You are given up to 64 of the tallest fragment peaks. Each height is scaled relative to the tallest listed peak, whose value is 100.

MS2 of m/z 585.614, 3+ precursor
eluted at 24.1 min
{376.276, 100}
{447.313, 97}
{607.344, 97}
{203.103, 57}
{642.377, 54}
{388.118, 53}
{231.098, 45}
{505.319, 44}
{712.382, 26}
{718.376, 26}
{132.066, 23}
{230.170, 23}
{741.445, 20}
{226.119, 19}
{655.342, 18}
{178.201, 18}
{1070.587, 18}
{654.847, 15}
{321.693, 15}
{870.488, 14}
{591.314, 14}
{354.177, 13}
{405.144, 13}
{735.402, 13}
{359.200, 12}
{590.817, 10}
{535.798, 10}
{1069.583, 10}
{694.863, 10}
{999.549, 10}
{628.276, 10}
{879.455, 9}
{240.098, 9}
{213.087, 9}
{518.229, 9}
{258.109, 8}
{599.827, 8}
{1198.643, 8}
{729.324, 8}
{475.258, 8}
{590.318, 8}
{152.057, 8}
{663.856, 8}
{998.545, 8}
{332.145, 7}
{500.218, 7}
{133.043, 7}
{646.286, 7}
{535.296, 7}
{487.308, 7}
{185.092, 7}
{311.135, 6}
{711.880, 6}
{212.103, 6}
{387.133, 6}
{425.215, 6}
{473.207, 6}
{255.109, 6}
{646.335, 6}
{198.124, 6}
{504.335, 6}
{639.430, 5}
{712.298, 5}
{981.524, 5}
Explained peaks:
* 376.276 = y1
* 447.313 = y2
* 607.344 = y3
* 735.402 = y4
* 879.455 = y6
* 258.109 = b2
* 405.144 = b3
* 518.229 = b4
* 646.286 = b5
* 590.318 = y3-NH3
* 718.376 = y4-NH3
* 240.098 = b2-H2O
* 387.133 = b3-H2O
* 388.118 = b3-NH3
* 500.218 = b4-H2O
* 628.276 = b5-H2O
* 729.324 = b6-H2O
* 203.103 = internal TE-CO
* 213.087 = internal TE-H2O
* 231.098 = internal TE
* 133.043 = imm C(cam)
* 230.170 = whole tag
Candidate sequences:
* QEM[Oxidation]LQTEGSQC[Carbamidomethyl]AK[TMT6plex] (prob. 99%)
Mods: oxidation on M3, carbamidomethylation on C11 and a TMT 6/10/11-plex tag on K13 | Chemical formula: C67[13C]4H120N19[15N]O27S2 | Monoisotopic mass: 1753.8178 Da | Matched intensity: 54% | Bonds covered: 9 of 12 | Species: Mus musculus | Measured neutral mass: 1753.820 Da | Order taken from the database: Q1-E2, T6-E7, G8-S9

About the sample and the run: Organism of origin: Mus musculus. Conditions of this sample: run type: fraction series; material: liver; genotype: Hlcs floxed; time: 24 h fasted; tmt mix: eGFP-injected control and iCre-injected Hlcs liver knockout; fraction: 19. Cleavage enzyme: trypsin. The measurements used Orbitrap Fusion Lumos as the mass spectrometer and HCD for fragmentation.